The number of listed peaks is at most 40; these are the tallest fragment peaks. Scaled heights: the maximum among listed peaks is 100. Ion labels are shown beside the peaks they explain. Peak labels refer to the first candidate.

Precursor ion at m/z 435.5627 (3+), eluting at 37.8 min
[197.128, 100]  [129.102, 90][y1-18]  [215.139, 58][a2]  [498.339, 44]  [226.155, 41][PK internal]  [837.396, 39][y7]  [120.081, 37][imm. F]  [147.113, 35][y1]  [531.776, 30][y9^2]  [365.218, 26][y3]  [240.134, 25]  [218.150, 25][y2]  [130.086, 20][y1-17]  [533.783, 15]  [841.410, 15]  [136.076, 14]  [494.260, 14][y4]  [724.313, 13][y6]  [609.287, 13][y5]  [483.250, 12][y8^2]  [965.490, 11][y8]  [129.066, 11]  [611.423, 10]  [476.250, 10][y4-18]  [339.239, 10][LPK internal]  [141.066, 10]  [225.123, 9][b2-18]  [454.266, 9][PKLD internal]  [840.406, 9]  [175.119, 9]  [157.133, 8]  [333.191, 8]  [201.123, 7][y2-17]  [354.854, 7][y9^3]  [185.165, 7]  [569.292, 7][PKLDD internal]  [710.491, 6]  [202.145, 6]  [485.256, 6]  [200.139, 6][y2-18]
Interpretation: ELPKLDDEFAK (99%)
Mods: none
Formula: C59H93N13O20
Calculated monoisotopic mass: 1303.6660 Da
Mass error: +0.2 ppm
Matched intensity: 64%
Neutral mass: 1303.666 Da

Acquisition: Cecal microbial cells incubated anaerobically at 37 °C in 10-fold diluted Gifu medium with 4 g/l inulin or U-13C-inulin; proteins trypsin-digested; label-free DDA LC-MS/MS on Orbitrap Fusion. The peptides come from proteins digested with trypsin. Fragment spectra were generated by HCD and measured on Orbitrap Fusion.